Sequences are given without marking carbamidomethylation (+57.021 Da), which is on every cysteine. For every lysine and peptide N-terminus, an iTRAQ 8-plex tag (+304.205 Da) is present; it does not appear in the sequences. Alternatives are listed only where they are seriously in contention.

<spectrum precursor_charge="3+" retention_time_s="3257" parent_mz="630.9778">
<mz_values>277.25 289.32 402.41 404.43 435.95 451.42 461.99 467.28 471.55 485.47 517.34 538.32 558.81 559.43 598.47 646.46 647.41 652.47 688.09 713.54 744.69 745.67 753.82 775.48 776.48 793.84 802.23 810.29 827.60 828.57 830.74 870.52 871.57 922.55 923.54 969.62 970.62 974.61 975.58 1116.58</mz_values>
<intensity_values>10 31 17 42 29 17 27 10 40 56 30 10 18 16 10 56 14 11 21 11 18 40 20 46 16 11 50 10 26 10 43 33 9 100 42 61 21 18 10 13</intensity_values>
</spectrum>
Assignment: VTM[+15.9949]W[+31.9898]VFEEDIGGR
Estimated confidence: fairly confident, 90%
Modifications: oxidation on M3 and dioxidation on W4 | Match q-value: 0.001 | Protein match: Glycerol-3-phosphate dehydrogenase [NAD(+)], cytoplasmic (Gpd1, O35077) | Protein positions: 36-48 | Neutral mass: 1889.912 Da | Residues the ladder does not order: T2-M3, G12-R13
Fragment annotation: 289.32 (y3) | 402.41 (y4) | 404.43 (b1) | 435.95 (b4^2) | 461.99 (y8^2) | 485.47 (b5^2) | 517.34 (y5) | 558.81 (b6^2) | 646.46 (y6) | 647.41 (y6+i) | 652.47 (b3) | 688.09 (b8^2) | 744.69 (y12^2) | 745.67 (b9^2) | 775.48 (y7) | 776.48 (y7+i) | 802.23 (b10^2) | 830.74 (b11^2) | 870.52 (b4) | 871.57 (b4+i) | 922.55 (y8) | 923.54 (y8+i) | 969.62 (b5) | 970.62 (b5+i) | 1116.58 (b6)

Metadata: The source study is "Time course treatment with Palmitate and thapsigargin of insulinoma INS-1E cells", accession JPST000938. The analysed material came from Rattus rattus. Sample details: material: INS-1E insulinoma cells; strain: INS-1E. Digestion: trypsin. These are CID spectra acquired on LTQ Orbitrap Velos. Low-resolution MS/MS; allow 0.5 m/z on fragment masses.